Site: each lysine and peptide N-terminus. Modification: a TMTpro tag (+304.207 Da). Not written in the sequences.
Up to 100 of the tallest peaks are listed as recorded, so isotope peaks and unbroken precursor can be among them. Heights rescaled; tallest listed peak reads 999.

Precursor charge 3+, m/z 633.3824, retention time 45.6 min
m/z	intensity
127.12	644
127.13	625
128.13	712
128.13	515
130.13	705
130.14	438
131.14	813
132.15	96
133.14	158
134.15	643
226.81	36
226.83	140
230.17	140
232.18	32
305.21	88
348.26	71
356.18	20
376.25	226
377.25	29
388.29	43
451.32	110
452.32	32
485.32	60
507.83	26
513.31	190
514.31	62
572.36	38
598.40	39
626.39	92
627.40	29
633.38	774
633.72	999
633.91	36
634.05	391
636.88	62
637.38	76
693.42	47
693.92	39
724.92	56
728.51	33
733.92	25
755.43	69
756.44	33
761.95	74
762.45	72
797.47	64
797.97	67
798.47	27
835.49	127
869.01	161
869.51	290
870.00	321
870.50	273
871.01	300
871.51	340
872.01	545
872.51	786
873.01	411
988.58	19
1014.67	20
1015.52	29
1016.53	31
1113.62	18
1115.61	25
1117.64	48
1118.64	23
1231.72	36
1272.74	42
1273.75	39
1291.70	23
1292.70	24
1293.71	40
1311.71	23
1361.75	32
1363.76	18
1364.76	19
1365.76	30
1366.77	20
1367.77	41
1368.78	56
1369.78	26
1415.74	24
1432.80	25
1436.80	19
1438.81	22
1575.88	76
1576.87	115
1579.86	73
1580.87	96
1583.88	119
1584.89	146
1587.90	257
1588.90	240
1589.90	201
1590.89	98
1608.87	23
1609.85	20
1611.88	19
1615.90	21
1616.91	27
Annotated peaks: y1 at 451.32 | y3 at 1014.67 | y3^2 at 507.83 | y4^2 at 572.36 | y5 at 1272.74 | y5^2 at 636.88 | y6^2 at 693.42 | y7^2 at 761.95 | b1 at 376.25 | b2 at 513.31 | b3 at 626.39 | b4 at 755.43 | b6 at 1015.52 | a1 at 348.26 | a2 at 485.32 | a3 at 598.40 | precursor^3 at 633.38 | tag ion at 305.21 | reporter ion at 127.12 | reporter ion at 127.13 | reporter ion at 128.13 | reporter ion at 128.13 | reporter ion at 130.13 | reporter ion at 130.14 | reporter ion at 131.14 | reporter ion at 132.15 | reporter ion at 133.14 | reporter ion at 134.15 | b1+i at 377.25 | y1+i at 452.32 | b2+i at 514.31 | b3+i at 627.40 | precursor^3+i at 633.72 | precursor^3+2i at 634.05 | y5^2+i at 637.38 | y6^2+i at 693.92 | b4+i at 756.44 | y7^2+i at 762.45 | b6+i at 1016.53 | y5+i at 1273.75
Matches:
#1 AHIEEMKK (99%)
Molecular formula: C66[13C]21H147N15[15N]6O22S; Mass error: -1.2 ppm; Share of listed intensity explained: 59%; Bonds covered: 7 of 7; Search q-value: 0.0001; Residues the ladder does not order: none

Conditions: Enzymatic digestion was performed using trypsin. Measured on Orbitrap Fusion Lumos.